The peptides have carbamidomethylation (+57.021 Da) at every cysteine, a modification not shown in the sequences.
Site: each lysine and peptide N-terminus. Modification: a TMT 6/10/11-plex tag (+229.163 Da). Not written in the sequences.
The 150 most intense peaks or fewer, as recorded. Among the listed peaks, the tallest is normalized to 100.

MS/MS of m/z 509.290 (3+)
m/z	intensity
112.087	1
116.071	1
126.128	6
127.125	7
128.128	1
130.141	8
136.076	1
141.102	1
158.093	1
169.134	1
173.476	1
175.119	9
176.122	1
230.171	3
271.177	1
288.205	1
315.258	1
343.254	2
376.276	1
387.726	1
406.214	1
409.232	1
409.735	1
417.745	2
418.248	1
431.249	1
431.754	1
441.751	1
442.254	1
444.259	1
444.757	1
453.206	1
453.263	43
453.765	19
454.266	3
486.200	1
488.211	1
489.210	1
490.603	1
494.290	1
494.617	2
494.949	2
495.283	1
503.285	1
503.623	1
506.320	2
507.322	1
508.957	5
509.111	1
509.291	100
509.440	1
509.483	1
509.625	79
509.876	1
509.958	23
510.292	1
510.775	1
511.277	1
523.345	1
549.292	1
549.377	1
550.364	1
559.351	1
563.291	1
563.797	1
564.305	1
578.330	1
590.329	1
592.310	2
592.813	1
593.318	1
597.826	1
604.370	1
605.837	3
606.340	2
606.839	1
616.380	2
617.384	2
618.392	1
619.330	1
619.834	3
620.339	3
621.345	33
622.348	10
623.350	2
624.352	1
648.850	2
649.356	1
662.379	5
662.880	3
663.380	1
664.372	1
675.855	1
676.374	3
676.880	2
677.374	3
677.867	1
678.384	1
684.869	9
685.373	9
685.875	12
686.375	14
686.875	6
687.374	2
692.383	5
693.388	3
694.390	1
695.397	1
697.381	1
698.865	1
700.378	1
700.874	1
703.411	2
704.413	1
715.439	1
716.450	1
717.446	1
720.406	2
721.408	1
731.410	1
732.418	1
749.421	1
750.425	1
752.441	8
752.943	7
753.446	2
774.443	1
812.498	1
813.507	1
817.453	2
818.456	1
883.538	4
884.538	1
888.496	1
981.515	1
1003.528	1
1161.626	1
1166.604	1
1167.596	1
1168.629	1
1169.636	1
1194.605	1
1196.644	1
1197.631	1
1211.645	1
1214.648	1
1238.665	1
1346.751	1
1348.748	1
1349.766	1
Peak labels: none
Peptide: unidentified

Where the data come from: Biological source: Chlamydomonas reinhardtii. Conditions of this sample: material: extracellular vesicles from culture medium. Peptides were produced with trypsin as the protease. How were the spectra acquired? On Orbitrap Fusion, using HCD.